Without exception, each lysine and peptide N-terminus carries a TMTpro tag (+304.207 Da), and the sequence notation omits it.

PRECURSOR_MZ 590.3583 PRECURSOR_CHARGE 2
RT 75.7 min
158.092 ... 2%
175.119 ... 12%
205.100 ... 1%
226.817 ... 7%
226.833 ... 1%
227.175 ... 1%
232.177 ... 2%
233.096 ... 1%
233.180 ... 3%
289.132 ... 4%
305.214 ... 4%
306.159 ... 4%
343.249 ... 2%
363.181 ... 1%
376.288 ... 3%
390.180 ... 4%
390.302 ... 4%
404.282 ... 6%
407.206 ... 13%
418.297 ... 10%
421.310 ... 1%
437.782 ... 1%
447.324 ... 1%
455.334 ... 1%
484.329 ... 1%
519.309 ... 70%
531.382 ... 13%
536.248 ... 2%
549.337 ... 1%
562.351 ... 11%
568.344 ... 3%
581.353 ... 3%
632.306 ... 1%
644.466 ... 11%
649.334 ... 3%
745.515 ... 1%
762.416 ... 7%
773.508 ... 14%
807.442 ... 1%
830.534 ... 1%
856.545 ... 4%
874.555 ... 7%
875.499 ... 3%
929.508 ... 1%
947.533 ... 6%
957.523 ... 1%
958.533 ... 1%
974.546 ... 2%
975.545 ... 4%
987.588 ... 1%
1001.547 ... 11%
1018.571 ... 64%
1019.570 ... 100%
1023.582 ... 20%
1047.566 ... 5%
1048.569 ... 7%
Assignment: LLLETMR, probability 0.99
Elemental formula: C46[13C]7H95N11[15N]2O14S | Monoisotopic mass: 1178.7018 Da | Precursor error: +0.2 ppm | Matched intensity: 26% | Bond coverage: 6 of 6 | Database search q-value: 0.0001 | Residues the ladder does not order: none
What each peak is:
175.119,y1 +R
306.159,y2 +M
407.206,y3 +T
536.248,y4 +E
649.334,y5 +L
762.416,y6 +L
418.297,b1 +L
531.382,b2 +L
644.466,b3 +L
773.508,b4 +E
874.555,b5 +T
158.092,y1-NH3
289.132,y2-NH3
390.180,y3-NH3
632.306,y5-NH3
856.545,b5-H2O
987.588,b6-H2O
390.302,a1
745.515,a4
581.353,parent-H2O++
305.214,intact tag

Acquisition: Enzyme used for proteolysis: trypsin. MS/MS acquired on Orbitrap Fusion Lumos.